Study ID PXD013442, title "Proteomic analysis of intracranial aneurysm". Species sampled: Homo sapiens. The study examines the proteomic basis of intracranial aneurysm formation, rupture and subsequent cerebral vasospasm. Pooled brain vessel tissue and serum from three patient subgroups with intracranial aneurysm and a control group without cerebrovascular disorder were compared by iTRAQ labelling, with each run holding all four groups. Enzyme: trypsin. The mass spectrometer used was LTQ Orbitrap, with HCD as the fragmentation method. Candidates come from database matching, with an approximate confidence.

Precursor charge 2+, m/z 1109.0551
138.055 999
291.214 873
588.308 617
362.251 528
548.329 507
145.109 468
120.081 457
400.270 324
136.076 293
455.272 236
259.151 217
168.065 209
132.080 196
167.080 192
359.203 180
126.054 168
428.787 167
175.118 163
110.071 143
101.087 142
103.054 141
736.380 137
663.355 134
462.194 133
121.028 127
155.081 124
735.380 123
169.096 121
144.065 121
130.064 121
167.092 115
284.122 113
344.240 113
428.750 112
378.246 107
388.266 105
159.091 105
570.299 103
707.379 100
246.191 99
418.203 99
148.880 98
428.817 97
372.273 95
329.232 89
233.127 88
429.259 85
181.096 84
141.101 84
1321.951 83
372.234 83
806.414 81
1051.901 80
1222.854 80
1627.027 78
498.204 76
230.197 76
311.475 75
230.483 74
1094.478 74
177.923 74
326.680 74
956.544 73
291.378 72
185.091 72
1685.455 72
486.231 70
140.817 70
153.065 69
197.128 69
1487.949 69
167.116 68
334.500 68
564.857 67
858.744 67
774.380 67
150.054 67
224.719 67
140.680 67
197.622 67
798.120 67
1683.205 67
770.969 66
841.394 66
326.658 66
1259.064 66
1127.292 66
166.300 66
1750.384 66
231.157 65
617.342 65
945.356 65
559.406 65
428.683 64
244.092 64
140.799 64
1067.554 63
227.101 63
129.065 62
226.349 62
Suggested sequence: [iTRAQ4plex]-NLTDFAEQYSIQDWAK[iTRAQ4plex] [firm]
PTMs: an iTRAQ 4-plex tag on the N-terminus and an iTRAQ 4-plex tag on K16
Explained intensity: 37%
Bonds covered: 9 of 15
Precursor neutral mass: 2216.096 Da
Residues the ladder does not order: T3-D4, E7-Q12
Assignments: {"y1+": 291.214, "y2+": 362.251, "y3+": 548.329, "y4+": 663.355, "b1+": 259.151, "b2+": 372.234, "b4+": 588.308, "b5+": 735.380, "b6+": 806.414, "y5-NH3+": 774.380, "b3-H2O+": 455.272, "b4-H2O+": 570.299, "a1+": 231.157, "a2+": 344.240, "a5+": 707.379, "immonium F": 120.081, "immonium Y": 136.076, "immonium W": 159.091, "cleaved tag": 145.109}